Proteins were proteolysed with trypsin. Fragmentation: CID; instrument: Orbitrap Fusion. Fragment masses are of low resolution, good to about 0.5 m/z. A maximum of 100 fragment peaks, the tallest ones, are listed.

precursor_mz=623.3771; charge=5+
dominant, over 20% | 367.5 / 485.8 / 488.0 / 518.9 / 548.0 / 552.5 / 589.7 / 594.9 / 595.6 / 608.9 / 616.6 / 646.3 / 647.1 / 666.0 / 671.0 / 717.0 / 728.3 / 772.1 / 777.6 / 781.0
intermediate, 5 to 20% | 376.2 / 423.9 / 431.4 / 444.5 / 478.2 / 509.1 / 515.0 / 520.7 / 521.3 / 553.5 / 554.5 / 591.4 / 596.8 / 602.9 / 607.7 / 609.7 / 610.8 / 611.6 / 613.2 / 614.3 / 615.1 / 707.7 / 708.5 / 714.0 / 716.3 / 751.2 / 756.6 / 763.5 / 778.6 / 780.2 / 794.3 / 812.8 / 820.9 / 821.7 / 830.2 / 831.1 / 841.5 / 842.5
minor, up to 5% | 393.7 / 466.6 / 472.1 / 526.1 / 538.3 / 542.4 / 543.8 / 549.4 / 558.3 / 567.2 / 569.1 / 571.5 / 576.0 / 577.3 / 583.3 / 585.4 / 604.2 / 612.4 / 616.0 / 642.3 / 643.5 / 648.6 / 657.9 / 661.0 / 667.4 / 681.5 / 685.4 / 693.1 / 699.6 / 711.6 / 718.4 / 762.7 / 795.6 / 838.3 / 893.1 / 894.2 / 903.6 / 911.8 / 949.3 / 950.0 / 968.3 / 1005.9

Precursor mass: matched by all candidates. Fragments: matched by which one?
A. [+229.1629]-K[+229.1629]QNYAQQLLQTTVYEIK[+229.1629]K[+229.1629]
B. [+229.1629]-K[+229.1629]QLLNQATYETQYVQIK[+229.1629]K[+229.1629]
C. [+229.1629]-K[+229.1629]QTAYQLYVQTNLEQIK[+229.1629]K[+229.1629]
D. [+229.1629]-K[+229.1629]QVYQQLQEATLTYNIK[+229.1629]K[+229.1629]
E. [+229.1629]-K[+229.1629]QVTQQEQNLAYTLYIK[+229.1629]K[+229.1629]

The answer is C, [+229.1629]-K[+229.1629]QTAYQLYVQTNLEQIK[+229.1629]K[+229.1629]. The counts of b and y ions that match are 9 for A, 6 for B, 26 for C, 8 for D and 6 for E.

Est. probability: 99%
Peaks accounted for:
376.2 → y1
367.5 → y2^2
423.9 → y3^2
488.0 → y4^2
552.5 → y5^2
608.9 → y6^2
666.0 → y7^2
781.0 → y9^2
830.2 → y10^2
444.5 → b4^2
589.7 → b6^2
728.3 → b8^2
777.6 → b9^2
841.5 → b10^2